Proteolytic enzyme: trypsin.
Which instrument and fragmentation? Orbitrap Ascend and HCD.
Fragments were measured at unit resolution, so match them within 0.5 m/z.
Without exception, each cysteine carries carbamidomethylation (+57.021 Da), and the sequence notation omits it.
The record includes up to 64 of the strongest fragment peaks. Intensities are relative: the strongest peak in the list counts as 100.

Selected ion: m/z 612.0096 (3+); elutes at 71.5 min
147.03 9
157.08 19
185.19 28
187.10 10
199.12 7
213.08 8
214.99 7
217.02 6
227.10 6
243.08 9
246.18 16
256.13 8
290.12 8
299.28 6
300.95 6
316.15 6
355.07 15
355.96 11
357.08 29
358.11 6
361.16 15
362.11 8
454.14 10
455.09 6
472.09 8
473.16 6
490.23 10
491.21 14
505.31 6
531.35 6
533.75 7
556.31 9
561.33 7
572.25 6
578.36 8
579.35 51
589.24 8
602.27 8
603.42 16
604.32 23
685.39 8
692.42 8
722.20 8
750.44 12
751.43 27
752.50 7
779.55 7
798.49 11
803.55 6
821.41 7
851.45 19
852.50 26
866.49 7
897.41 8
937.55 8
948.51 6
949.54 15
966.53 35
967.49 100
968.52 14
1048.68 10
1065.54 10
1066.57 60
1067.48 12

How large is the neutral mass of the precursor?
From (m/z − 1.00728) × 3 we get 1833.007 Da.

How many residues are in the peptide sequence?
Residue count: 17.

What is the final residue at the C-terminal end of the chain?
R = arginine.

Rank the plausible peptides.
1. LEEIAELVASSLPSPLR[+10.0083], 0.99

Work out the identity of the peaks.
y1 = 185.19, b2 = 243.08, b5 = 556.31, y5-H2O = 561.33, y5 = 579.35, b6 = 685.39, y6 = 692.42, y7 = 779.55, b7 = 798.49, y8 = 866.49, b8 = 897.41, y9 = 937.55

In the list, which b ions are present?
b2, b5, b6, b7 and b8.

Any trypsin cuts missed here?
It has none.